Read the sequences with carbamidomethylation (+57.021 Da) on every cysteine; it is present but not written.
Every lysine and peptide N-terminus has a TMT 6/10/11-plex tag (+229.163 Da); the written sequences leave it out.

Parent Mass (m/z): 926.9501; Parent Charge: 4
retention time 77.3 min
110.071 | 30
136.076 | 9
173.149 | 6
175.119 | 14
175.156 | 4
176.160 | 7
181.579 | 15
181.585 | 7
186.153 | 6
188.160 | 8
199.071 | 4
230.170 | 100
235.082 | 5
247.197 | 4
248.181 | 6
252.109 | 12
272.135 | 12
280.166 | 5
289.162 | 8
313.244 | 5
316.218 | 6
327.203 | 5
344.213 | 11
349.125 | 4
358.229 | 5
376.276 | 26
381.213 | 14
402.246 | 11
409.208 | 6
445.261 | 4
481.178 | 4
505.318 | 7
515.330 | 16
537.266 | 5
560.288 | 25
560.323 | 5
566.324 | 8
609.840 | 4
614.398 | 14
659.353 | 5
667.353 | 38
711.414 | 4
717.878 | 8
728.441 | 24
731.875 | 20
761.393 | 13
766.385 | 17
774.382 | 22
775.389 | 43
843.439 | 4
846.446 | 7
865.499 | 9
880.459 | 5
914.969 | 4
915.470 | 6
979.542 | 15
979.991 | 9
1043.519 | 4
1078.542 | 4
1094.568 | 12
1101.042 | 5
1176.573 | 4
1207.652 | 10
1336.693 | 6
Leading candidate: NTDVDKSDESPLS[Phospho]EQNAEIDNHNVLINR
Match probability: 55%
Lower-ranked matches: NTDVDKSDES[Phospho]PLSEQNAEIDNHNVLINR (confidence 45%)
Protein match: Uncharacterized protein (PF3D7_0606000, C6KSQ8); Taxon: Plasmodium falciparum; Observed mass: 3703.771 Da
Assignments for the leading candidate: 175.119 (y1 +R), 289.162 (y2 +N), 402.246 (y3 +I), 515.330 (y4 +L), 614.398 (y5 +V), 728.441 (y6 +N), 865.499 (y7 +H), 979.542 (y8 +N), 1094.568 (y9 +D), 1207.652 (y10 +I), 1336.693 (y11 +E), 761.393 (y13^2+ +NA), 344.213 (b1 +N), 445.261 (b2 +T), 560.288 (b3 +D), 659.353 (b4 +V), 774.382 (b5 +D), 566.324 (b6^2+ +K), 609.840 (b7^2+ +S), 667.353 (b8^2+ +D), 731.875 (b9^2+ +E), 775.389 (b10^2+ +S), 880.459 (b12^2+ +PL), 272.135 (y2-17), 711.414 (y6-17), 766.385 (b10-18^2+), 914.969 (b13-98^2+), 1043.519 (b15-98^2+), 316.218 (a1), 252.109 (internal-NH), 327.203 (internal-NVL), 481.178 (internal-DNHN), 560.323 (internal-DKS), 110.071 (immonium H), 230.170 (intact tag), 915.470 (b13-98^2+ M+1)

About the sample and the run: This sample is of Plasmodium falciparum 3D7 origin. Experimental condition: strain: 3D7 DiCre PP7-HA:loxP; material: schizonts (saponin-lysed parasite pellet); medium: RPMI 1640 with Albumax II in human erythrocytes; extract: SMOAC phosphopeptide enrichment, basic reversed-phase fractionation; tmt channels: vehicle (DMSO) vs rapamycin-induced PP7 disruption, 5 each; fraction: fraction 4. Proteins were digested with trypsin. These are HCD spectra acquired on Orbitrap Eclipse.